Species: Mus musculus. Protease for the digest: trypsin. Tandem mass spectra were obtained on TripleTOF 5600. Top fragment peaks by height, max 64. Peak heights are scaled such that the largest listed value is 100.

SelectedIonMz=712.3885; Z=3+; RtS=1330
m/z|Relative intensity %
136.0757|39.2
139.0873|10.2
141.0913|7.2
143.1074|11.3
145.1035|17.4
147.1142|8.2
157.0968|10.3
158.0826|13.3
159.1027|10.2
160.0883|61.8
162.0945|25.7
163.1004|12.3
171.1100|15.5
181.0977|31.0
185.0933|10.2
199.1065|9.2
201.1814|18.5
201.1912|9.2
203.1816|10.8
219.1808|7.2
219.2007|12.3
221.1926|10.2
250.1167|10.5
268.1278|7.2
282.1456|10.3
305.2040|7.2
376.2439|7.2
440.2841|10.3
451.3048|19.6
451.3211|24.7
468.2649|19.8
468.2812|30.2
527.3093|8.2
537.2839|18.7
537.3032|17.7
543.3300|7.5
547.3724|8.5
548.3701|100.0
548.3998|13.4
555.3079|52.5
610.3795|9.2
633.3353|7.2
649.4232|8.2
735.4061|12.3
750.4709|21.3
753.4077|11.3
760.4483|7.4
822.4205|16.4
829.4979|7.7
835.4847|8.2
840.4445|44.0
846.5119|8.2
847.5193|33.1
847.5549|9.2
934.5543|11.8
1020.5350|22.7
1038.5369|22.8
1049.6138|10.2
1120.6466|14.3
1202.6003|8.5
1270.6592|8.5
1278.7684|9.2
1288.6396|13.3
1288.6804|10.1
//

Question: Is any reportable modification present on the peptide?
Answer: Yes, it carries an iTRAQ 8-plex tag on the N-terminus and an iTRAQ 8-plex tag on K14.

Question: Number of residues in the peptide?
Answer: It contains 14 residues.

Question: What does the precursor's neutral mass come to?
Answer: 2134.144 Da, from (m/z − 1.00728) × 3.

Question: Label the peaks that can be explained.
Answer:
451.3211  y1 +K(+304.21)
548.3701  y2 +P
649.4232  y3 +T
750.4709  y4 +T
847.5193  y5 +P
934.5543  y6 +S
468.2812  b1 +(+304.21)-Y
555.3079  b2 +S
753.4077  b4 +PT
840.4445  b5 +S
1038.5369  b7 +PT
1288.6396  b9 +YS
829.4979  y5-18
537.3032  b2-18
735.4061  b4-18
822.4205  b5-18
1020.5350  b7-18
440.2841  a1
527.3093  a2
157.0968  internal-SP-28
181.0977  internal-PT-18
185.0933  internal-SP
199.1065  internal-PT
136.0757  imm(Y)

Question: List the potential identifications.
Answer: {"(+304.21)-YSPTSPTYSPTTPK(+304.21)": 0.99}

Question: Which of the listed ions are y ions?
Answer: y1, y2, y3, y4, y5 and y6.

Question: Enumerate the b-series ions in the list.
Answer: b1, b2, b4, b5, b7 and b9.

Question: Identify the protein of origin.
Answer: DNA-directed RNA polymerase II subunit RPB1 (Polr2a, P08775), residues 1874 to 1887.

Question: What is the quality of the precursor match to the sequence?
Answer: The m/z should be 712.3875 in theory, so the error is +1.4 ppm.